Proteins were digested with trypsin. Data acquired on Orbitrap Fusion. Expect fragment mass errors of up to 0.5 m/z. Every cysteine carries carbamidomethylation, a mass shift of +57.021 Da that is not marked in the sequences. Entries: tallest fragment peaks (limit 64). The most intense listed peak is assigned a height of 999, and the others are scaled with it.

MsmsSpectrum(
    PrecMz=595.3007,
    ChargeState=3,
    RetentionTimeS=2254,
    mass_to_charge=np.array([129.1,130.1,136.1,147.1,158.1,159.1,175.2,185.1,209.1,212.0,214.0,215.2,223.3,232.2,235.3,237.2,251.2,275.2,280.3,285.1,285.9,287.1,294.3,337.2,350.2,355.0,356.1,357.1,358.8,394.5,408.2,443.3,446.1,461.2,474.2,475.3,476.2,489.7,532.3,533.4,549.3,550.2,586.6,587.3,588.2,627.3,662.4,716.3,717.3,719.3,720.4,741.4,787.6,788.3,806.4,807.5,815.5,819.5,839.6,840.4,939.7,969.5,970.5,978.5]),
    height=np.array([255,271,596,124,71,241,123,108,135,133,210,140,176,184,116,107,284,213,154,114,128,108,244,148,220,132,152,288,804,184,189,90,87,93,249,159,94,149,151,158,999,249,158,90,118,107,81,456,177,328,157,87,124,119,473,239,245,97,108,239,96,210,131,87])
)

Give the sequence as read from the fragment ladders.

The 3+ precursor at m/z 595.3007 corresponds to a neutral mass of 1782.880 Da.

y ladder, read from the C-terminal end, beginning with water plus a proton (19.018):
y1 175.2: +156.2 = R
y(n) 549.3: +374.1 = a stretch that the mass alone does not identify
y(n) 662.4: +113.1 = L/I
y(n) 719.3: +56.9 = G
y(n) 806.4: +87.1 = S
y(n) 969.5: +163.1 = Y
MH+ exceeds the last y ion by 814.4, corresponding to a stretch that the mass alone does not identify

The b ions, taken from the N-terminus, build up from a proton (1.007):
b2 209.1: +208.1 = a gap that may be A + H (this step gives no order)
b3 337.2: +128.1 = K/Q
b4 474.2: +137.0 = H
b5 587.3: +113.1 = L/I
b6 716.3: +129.0 = E
b8 978.5: +262.2 = a gap that may be D + F, or D + M(+15.99), or M + M, or V + Y (this step gives no order)

Given the precursor mass, the b ion at 716.3 and the y ion at 969.5 break bonds that are 99.1 apart: V

Sequence with mass gaps: [gap 208.1](K/Q)HLEVYSGL[gap 374.1]R. Each L may be isoleucine.

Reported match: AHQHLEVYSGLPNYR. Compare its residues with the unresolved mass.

208.1 Da is AH, whose residues add up to 208.096.
374.1 Da is PNY, whose residues add up to 374.159.
Total: 1782.880 Da calculated, 1782.880 Da from the precursor.

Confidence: 0.99
Marked peaks:
175.2 → y1 +R
549.3 → y4 +PNY
275.2 → y4++
662.4 → y5 +L
719.3 → y6 +G
806.4 → y7 +S
969.5 → y8 +Y
209.1 → b2 +AH
337.2 → b3 +Q
474.2 → b4 +H
587.3 → b5 +L
294.3 → b5++
716.3 → b6 +E
358.8 → b6++
408.2 → b7++ +V
978.5 → b8 +Y
489.7 → b8++
533.4 → b9++ +S
158.1 → y1-NH3
532.3 → y4-NH3
136.1 → imm. Y
550.2 → y4 M+1
717.3 → b6 M+1
720.4 → y6 M+1
807.5 → y7 M+1
970.5 → y8 M+1